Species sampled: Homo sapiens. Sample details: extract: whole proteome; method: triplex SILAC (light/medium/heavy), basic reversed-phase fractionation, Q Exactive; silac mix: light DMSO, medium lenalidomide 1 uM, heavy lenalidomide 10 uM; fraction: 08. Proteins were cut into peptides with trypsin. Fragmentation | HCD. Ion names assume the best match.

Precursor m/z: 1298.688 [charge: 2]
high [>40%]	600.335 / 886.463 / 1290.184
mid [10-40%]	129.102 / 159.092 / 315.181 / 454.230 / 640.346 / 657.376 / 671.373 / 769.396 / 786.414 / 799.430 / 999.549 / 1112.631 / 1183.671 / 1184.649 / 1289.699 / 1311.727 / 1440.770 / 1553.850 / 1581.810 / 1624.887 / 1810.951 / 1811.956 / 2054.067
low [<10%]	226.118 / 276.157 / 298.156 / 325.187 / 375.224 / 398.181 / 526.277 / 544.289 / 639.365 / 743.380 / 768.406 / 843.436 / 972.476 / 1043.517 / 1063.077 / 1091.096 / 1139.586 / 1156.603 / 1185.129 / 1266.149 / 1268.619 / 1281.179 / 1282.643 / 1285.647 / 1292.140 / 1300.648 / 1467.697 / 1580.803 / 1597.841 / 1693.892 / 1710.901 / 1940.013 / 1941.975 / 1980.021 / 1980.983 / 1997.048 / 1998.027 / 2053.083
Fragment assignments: 276.157 y2 | 375.224 y3 | 600.335 y5 | 671.373 y6 | 799.430 y7 | 886.463 y8 | 999.549 y9 | 1112.631 y10 | 1183.671 y11 | 1311.727 y12 | 1440.770 y13 | 1553.850 y14 | 1624.887 y15 | 1810.951 y17 | 1940.013 y18 | 2053.083 y19 | 1091.096 y20^2 | 544.289 b4 | 657.376 b5 | 786.414 b6 | 843.436 b7 | 972.476 b8 | 1043.517 b9 | 1156.603 b10 | 1285.647 b11 | 1710.901 b15 | 1997.048 b18 | 129.102 y1-H2O | 398.181 b3-H2O | 526.277 b4-H2O | 639.365 b5-H2O | 640.346 b5-NH3 | 768.406 b6-H2O | 769.396 b6-NH3 | 1139.586 b10-NH3 | 1268.619 b11-NH3 | 1467.697 b13-NH3 | 1580.803 b14-NH3 | 1693.892 b15-NH3 | 1980.021 b18-NH3 | 1290.184 precursor-NH3^2 | 226.118 PQ internal | 315.181 WK internal | 325.187 PQV internal | 454.230 PQVE internal | 159.092 immonium W | 1581.810 b14-NH3 13C | 1811.956 y17 13C
Peptide candidates:
1) QTWKLEGEALEQAIISQAPQVEK (prob. 0.99)
Molecular formula: C115H186N30O38; Calculated monoisotopic mass: 2595.3544 Da; Cleavages seen: 18 of 22; Protein: Tyrosine-protein kinase ZAP-70 (ZAP70, P43403); Residues: 129-151; Organism: Homo sapiens; Precursor neutral mass: 2595.361 Da; Residues the ladder does not order: Q1-W3, P19-Q20, E22-K23